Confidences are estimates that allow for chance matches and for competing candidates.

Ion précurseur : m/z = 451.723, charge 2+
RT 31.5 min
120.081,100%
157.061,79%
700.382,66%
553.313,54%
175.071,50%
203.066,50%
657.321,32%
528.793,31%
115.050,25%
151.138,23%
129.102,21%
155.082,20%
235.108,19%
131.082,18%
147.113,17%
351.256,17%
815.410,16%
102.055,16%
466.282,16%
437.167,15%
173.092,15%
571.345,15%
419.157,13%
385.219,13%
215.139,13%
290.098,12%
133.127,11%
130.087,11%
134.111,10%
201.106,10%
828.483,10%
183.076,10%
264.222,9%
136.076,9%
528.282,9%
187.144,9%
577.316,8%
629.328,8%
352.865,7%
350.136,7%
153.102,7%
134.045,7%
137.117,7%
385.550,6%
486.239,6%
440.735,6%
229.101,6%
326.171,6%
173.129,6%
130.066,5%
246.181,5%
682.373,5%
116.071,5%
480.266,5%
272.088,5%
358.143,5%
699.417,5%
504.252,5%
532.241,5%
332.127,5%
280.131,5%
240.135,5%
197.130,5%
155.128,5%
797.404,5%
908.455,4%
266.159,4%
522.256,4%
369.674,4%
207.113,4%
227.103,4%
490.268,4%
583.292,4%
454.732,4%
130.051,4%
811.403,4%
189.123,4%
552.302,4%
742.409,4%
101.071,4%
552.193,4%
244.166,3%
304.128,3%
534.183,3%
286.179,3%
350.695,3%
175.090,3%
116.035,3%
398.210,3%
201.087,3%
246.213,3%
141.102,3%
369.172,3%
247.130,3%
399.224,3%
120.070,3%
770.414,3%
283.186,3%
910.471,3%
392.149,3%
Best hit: SDFSDSIK[Label:2H(4)]
Estimated probability: 99%
Chemical formula: C38H55[2H]4N9O16
Calculated mass: 901.4331 Da
Intensity explained: 46%
Bond coverage: 7 of 7
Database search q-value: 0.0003
Protein's organism: Homo sapiens
Measured neutral mass: 901.431 Da
Ion assignments:
| m/z | ion |
|---|---|
| 120.081 | F immonium |
| 133.127 | y1-H2O+ |
| 134.111 | y1-NH3+ |
| 151.138 | y1+ |
| 175.071 | a2+ |
| 203.066 | b2+ |
| 207.113 | int. FS-CO |
| 235.108 | int. FS |
| 246.213 | y2-H2O+ |
| 264.222 | y2+ |
| 272.088 | int. SDS-H2O |
| 290.098 | int. SDS |
| 332.127 | b3-H2O+ |
| 350.136 | b3+ |
| 350.695 | y6++ |
| 351.256 | y3+ |
| 419.157 | b4-H2O+ |
| 437.167 | b4+ |
| 466.282 | y4+ |
| 534.183 | b5-H2O+ |
| 552.193 | b5+ |
| 553.313 | y5+ |
| 682.373 | y6-H2O+ |
| 700.382 | y6+ |
| 797.404 | y7-H2O+ |
| 815.410 | y7+ |

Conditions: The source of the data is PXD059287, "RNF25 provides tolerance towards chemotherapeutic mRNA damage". Organism(s): Homo sapiens. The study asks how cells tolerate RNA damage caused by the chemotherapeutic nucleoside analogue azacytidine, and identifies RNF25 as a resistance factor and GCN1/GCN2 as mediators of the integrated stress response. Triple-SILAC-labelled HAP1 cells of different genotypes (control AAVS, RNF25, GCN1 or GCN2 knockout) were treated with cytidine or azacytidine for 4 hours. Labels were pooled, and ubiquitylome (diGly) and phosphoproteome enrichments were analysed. Sample details: strain: HAP1; material: cells; dose: 5 µM; time: 4 hours; extract: diGly (ubiquitin remnant) peptide enrichment. The sample was digested using trypsin. The instrument in this experiment was Q Exactive Plus; ions were fragmented by HCD.